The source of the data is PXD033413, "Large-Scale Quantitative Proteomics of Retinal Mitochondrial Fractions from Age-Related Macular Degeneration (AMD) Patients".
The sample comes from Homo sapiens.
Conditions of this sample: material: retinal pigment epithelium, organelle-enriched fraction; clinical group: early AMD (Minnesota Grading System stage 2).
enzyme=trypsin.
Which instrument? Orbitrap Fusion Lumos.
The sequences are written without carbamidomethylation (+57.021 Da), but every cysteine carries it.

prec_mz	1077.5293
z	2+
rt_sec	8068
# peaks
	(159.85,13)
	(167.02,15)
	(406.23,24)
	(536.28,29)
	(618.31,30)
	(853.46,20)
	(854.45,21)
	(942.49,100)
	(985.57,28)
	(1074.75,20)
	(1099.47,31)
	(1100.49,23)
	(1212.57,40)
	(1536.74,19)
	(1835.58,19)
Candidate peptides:
1. (pyro)-QLLTDFCTHLPNLPDSTAK	60%
2. something else	40%
Neutral mass: 2153.044 Da
Peak identities: {"y4": 406.23, "b5-18": 536.28, "y6": 618.31, "y9": 942.49, "b9": 1099.47, "b10": 1212.57, "b13": 1536.74}